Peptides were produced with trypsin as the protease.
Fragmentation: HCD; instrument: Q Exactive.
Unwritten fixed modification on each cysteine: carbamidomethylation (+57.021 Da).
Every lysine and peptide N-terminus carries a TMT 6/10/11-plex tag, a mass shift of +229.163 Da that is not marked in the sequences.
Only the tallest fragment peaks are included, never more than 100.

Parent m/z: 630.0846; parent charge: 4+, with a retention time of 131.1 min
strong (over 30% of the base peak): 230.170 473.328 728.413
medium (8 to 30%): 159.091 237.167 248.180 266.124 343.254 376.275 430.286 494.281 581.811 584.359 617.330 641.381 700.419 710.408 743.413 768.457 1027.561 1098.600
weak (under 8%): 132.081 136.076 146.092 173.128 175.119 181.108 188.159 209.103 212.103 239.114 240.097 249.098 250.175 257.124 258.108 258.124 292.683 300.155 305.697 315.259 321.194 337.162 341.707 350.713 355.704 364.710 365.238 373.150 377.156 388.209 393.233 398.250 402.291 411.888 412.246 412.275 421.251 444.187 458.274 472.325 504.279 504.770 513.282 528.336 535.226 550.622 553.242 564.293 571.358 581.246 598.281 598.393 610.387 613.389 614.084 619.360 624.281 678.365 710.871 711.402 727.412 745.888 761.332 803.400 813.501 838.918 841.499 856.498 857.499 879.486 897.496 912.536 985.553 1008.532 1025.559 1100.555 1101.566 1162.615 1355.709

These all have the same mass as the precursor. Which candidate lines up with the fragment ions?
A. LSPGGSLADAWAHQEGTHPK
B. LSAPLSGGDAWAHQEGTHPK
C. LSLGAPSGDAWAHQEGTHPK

Answer: A
The number of matched b and y ions is 27 for A, 22 for B and 22 for C.

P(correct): 0.99
Peak labels: y2 = 473.328, b6 = 728.413, tag ion = 230.170, y1 = 376.275, b2 = 430.286, immonium W = 159.091, b6-18 = 710.408, b5 = 641.381, y8^2 = 581.811, b9 = 1027.561, a6 = 700.419, b1 = 343.254, y9^2 = 617.330, y2^2 = 237.167, b10 = 1098.600, y5 = 768.457, internal HQ = 266.124, b4 = 584.359, internal AH = 209.103, b7 = 841.499, internal QE-18 = 240.097, y6 = 897.496, y3 = 610.387, y7-17^2 = 504.770, y7^2 = 513.282, a1 = 315.259, y8 = 1162.615, y7-17 = 1008.532, internal AHQ = 337.162, y8^3 = 388.209, y7 = 1025.559, y7-18^2 = 504.279, a2 = 402.291, y12^2 = 803.400, y6-18 = 879.486, b8 = 912.536, internal TH = 239.114, b12 = 1355.709, internal PGG = 212.103, y13^2 = 838.918, y11^2 = 745.888, internal ADAW = 444.187, b2-18 = 412.275, internal LAD = 300.155, internal AH-28 = 181.108, internal AW = 258.124, internal QE = 258.108, a5 = 613.389, y9^3 = 411.888, internal DAW = 373.150, a7 = 813.501, y3^2 = 305.697